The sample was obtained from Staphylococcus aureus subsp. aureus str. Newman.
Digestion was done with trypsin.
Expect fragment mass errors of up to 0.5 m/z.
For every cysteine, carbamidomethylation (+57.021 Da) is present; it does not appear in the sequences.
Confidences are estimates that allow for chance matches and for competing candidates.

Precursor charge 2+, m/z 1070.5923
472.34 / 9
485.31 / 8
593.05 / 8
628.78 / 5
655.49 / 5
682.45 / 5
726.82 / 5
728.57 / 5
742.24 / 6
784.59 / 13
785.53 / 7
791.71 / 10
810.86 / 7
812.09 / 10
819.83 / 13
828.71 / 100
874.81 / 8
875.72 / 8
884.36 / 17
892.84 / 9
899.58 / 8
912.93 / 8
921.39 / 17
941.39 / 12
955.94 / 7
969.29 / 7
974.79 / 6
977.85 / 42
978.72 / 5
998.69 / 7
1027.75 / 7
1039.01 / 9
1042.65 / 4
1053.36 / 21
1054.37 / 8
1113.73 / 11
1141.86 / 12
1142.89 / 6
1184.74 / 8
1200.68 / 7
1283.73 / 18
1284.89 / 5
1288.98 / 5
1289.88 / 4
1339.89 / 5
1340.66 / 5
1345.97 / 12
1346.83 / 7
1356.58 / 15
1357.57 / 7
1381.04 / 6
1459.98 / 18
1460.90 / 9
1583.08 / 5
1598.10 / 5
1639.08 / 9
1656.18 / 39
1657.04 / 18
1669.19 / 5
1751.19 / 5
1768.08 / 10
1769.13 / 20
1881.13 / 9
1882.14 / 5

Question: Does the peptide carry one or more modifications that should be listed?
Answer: No reportable modification.

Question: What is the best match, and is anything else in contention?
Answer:
  GEIGQPVNGFNKDLQAVILK (99%)

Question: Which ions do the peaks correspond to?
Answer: y4 = 472.34 | b5 = 485.31 | y7 = 784.59 | y7 isotope = 785.53 | y15-H2O++ = 819.83 | y15++ = 828.71 | y16++ = 892.84 | y8 = 899.58 | y17++ = 921.39 | b18++ = 941.39 | y18++ = 977.85 | y9 = 1027.75 | b11 = 1113.73 | y10 = 1141.86 | y10 isotope = 1142.89 | y11 = 1288.98 | y11 isotope = 1289.88 | b13-NH3 = 1339.89 | y12 = 1345.97 | y12 isotope = 1346.83 | y13 = 1459.98 | y13 isotope = 1460.90 | b15 = 1598.10 | y15-NH3 = 1639.08 | y15 = 1656.18 | y15 isotope = 1657.04 | b17 = 1768.08 | b18 = 1881.13 | b18 isotope = 1882.14